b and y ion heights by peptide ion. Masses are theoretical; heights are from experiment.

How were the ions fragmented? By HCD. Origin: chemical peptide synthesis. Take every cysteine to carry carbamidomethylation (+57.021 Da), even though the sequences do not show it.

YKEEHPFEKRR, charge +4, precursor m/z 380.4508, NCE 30
175.119; 130 y(1) | 230.161; 250 y(3) 2+ | 278.164; 210 y(6) 3+
292.166; 20 b(2) | 294.682; 30 y(4) 2+ | 323.851; 70 y(7) 3+
344.158; 20 b(5) 2+ | 368.217; 210 y(5) 2+ | 409.879; 30 y(9) 3+
416.743; 999 y(6) 2+ | 421.208; 20 b(3) | 452.577; 170 y(10) 3+
459.315; 30 y(3) | 485.272; 120 y(7) 2+ | 549.794; 110 y(8) 2+
588.358; 10 y(4) | 614.315; 210 y(9) 2+ | 687.310; 20 b(5)
735.426; 10 y(5) | 832.479; 20 y(6)

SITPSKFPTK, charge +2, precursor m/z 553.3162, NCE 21
147.113; 50 y(1) | 201.123; 350 b(2) | 302.171; 440 b(3)
345.213; 60 y(3) | 402.734; 310 y(7) 2+ | 453.258; 999 y(8) 2+
492.282; 40 y(4) | 509.800; 10 y(9) 2+ | 614.351; 20 b(6)
707.409; 30 y(6) | 761.419; 50 b(7) | 804.461; 769 y(7)
905.509; 290 y(8) | 959.520; 50 b(9)

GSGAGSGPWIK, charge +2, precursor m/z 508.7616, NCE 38
145.061; 350 b(2) | 147.113; 340 y(1) | 202.082; 320 b(3)
260.197; 270 y(2) | 273.119; 100 b(4) | 300.679; 20 y(5) 2+
330.141; 20 b(5) | 344.195; 10 y(6) 2+ | 446.276; 60 y(3)
543.329; 270 y(4) | 600.350; 400 y(5) | 687.382; 300 y(6)
744.404; 999 y(7) | 815.441; 190 y(8) | 872.462; 280 y(9)